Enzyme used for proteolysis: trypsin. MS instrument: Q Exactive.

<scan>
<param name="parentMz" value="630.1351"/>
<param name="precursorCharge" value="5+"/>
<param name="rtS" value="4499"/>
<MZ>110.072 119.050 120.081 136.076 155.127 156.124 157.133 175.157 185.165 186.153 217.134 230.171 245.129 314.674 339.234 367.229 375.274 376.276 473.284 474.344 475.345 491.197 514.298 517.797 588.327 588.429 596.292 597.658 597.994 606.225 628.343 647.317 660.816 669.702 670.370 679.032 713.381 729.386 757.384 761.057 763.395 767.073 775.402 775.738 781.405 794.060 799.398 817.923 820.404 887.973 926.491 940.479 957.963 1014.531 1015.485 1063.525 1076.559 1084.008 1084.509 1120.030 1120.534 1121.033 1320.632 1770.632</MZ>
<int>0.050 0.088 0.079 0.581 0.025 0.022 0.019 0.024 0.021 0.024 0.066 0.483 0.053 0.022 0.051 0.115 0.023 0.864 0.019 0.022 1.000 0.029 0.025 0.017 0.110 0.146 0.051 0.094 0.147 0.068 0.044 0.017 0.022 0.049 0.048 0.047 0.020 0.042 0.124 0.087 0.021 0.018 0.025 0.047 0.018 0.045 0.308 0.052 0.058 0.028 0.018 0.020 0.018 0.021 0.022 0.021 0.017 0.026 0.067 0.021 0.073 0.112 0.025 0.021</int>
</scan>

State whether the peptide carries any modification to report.
Yes. Reportable: a TMT 6/10/11-plex tag on the N-terminus, a TMT 6/10/11-plex tag on K10 and a TMT 6/10/11-plex tag on K19.

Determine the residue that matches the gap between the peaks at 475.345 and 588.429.
The spacing comes out at 113.084. That corresponds to leucine or isoleucine (L/I), residue mass 113.084.

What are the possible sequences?
[+229.1629]-HFNEYRDELK[+229.1629]PFMDDYLVK[+229.1629], 99%

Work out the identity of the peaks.
110.072 -> immonium H | 120.081 -> immonium F | 136.076 -> immonium Y | 217.134 -> PF-CO internal | 230.171 -> tag ion | 245.129 -> PF internal | 314.674 -> b_3^2+ | 339.234 -> a_1 | 367.229 -> b_1 | 376.276 -> y_1 | 475.345 -> y_2 | 491.197 -> PFMD internal | 514.298 -> b_2 | 588.429 -> y_3 | 596.292 -> b_7^2+ | 597.658 -> b_10^3+ | 597.994 -> b_10^3+ isotope | 606.225 -> PFMDD internal | 628.343 -> b_3 | 660.816 -> b_8^2+ | 679.032 -> b_12^3+ | 729.386 -> a_4 | 757.384 -> b_4 | 761.057 -> b_14^3+ | 799.398 -> b_15^3+ | 1076.559 -> b_6

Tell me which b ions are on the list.
b1, b2, b3, b4, b6, b7, b8, b10, b12, b14 and b15.

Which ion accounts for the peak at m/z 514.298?
The peak at m/z 514.298 belongs to b_2, i.e. the first 2 residues (HF), charge 1+.